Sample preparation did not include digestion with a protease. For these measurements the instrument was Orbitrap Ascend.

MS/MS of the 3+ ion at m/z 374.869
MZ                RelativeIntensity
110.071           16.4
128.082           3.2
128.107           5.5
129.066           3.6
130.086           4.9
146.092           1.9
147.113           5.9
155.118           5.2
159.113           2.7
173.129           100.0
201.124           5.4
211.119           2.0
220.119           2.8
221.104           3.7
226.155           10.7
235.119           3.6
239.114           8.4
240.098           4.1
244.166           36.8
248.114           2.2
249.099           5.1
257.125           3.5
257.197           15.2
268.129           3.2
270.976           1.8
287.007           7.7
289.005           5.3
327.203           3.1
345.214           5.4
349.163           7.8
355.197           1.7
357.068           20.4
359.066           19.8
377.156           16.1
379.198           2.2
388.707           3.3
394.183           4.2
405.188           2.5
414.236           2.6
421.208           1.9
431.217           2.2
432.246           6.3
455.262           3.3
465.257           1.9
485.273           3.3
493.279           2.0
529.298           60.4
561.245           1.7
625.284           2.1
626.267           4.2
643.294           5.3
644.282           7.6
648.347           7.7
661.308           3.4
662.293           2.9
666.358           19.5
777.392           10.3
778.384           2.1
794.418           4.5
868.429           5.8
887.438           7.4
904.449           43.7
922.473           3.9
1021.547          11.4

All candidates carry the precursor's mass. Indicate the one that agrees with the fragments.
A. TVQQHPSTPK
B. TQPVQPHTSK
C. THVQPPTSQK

A, i.e. TVQQHPSTPK. Ion types: b and y; matched: 11 for A, 2 for B and 3 for C.

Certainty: confident
Interpreted peaks: 173.129 -> a2; 529.298 -> y5; 244.166 -> y2; 666.358 -> y6; 110.071 -> imm H; 1021.547 -> y9; 226.155 -> y2-H2O; 777.392 -> y7-NH3; 648.347 -> y6-H2O; 432.246 -> y4; 147.113 -> y1; 345.214 -> y3; 201.124 -> b2; 130.086 -> y1-NH3; 794.418 -> y7; 394.183 -> internal-QQH; 922.473 -> y8; 235.119 -> internal-HP; 257.125 -> internal-QQ; 388.707 -> y7-H2O 2+; 327.203 -> y3-H2O; 414.236 -> y4-H2O; 431.217 -> b8-H2O 2+; 778.384 -> b7